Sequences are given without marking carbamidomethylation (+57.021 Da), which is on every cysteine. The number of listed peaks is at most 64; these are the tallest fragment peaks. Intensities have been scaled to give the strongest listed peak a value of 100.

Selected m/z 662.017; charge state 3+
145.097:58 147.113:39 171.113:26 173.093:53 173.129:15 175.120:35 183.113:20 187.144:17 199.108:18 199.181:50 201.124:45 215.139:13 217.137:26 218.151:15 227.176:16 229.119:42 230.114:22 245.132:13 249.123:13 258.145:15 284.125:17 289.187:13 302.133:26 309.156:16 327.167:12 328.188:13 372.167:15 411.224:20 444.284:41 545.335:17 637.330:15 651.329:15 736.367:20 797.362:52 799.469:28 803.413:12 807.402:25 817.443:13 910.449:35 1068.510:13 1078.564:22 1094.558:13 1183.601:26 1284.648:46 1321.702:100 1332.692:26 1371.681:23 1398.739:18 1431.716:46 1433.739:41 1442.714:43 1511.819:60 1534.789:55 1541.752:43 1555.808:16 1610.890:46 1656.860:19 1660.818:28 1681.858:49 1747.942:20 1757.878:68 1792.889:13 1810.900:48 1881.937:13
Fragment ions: y1 = 147.113 | a2 = 199.181 | b2 = 227.176 | internal PTQ-H2O = 309.156 | internal PTQ = 327.167 | y4 = 444.284 | y5 = 545.335 | y11 = 1183.601 | y12 = 1284.648 | y13 = 1431.716 | y14-H2O = 1541.752 | y15 = 1660.818 | y16 = 1757.878
Best candidate: ILPTQFTEESGHVTPSLK 90%
Molecular formula: C89H142N22O29 | Bonds covered: 8 of 17 | Residues whose order the peaks leave open: T4-Q5, E8-V13, P15-L17

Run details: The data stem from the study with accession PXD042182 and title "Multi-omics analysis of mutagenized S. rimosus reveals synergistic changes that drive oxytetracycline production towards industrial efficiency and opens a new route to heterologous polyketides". The analysed material came from Streptomyces rimosus subsp. rimosus. Conditions of this sample: material: cells. Digestion enzyme: trypsin. Instrument of acquisition: Q Exactive HF. Charge deconvolution was applied to those fragments whose charge was readable.